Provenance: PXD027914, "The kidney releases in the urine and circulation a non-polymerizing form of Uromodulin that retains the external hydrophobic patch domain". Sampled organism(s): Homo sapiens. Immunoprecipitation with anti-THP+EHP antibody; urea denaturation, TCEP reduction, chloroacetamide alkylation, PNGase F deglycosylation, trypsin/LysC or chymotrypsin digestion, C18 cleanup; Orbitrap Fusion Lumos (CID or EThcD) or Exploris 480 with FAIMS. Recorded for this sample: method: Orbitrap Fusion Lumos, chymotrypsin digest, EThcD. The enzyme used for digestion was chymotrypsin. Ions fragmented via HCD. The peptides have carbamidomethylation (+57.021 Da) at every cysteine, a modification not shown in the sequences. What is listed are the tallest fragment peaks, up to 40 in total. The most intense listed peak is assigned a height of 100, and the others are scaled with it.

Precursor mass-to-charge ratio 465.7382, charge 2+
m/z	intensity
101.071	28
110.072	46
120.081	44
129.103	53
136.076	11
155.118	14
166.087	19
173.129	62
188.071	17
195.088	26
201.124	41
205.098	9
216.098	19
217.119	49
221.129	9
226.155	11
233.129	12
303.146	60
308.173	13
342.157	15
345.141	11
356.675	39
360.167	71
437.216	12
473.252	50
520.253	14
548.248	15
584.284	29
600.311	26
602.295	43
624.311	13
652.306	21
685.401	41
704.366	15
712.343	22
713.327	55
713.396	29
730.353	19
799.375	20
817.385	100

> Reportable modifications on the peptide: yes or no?
No modification to report.

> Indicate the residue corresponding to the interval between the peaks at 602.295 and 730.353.
The two peaks differ by 128.058; this matches glutamine (Q), residue mass 128.059.

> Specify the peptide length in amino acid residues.
Its length is 8 residues.

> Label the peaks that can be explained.
166.087: y1 +F | 303.146: y2 +H | 360.167: y3 +G | 473.252: y4 +L | 602.295: y5 +E | 730.353: y6 +Q | 817.385: y7 +S | 201.124: b2 +LS | 342.157: y3-H2O | 584.284: y5-H2O | 712.343: y6-H2O | 713.327: y6-NH3 | 356.675: y6-H2O^2 | 799.375: y7-H2O | 173.129: a2 | 195.088: internal-GH | 216.098: internal-SQ | 308.173: internal-LGH | 345.141: internal-SQE | 437.216: internal-ELGH | 101.071: Imm-Q | 110.072: Imm-H | 120.081: Imm-F

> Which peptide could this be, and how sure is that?
LSQELGHF, 99%

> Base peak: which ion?
m/z 817.385, ion y7, the last 7 residues (SQELGHF), charge 1+.

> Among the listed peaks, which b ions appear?
b2.